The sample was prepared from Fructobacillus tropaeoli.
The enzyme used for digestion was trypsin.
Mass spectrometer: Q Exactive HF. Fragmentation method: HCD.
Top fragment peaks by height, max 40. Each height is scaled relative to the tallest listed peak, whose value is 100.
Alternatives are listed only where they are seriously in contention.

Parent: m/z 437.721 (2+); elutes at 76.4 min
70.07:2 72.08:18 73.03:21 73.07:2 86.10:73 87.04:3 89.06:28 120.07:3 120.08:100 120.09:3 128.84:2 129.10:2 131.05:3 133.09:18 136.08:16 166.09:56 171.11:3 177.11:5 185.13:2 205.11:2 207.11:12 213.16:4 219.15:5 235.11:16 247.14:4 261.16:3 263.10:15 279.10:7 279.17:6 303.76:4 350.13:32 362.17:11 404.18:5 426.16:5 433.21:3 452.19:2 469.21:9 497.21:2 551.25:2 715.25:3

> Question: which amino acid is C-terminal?
Phenylalanine (F)

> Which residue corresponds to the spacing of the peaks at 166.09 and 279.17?
The spacing of 113.08 matches leucine or isoleucine (L/I), whose residue mass is 113.08.

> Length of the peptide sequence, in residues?
Number of residues: 7.

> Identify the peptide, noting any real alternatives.
#1 AYDFVLF - 95%

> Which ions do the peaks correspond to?
mz,ion
72.08,imm V
86.10,imm L/I
120.08,imm F
136.08,imm Y
166.09,y1
207.11,a2
213.16,int(VL)
219.15,int(FV-CO)
235.11,b2
247.14,int(FV)
261.16,y2-H2O
263.10,int(DF)
279.10,int(YD)
279.17,y2
350.13,b3
362.17,int(DFV)
426.16,int(YDF)
469.21,a4
497.21,b4

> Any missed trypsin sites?
None.

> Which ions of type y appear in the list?
y1 and y2.

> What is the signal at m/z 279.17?
m/z 279.17 is identified as y2, representing the last 2 residues (LF), charge 1+.

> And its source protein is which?
Lipid II isoglutaminyl synthase (glutamine-hydrolyzing) subunit GatD (gatD, A0ABM9MTZ4), residues 54 to 60.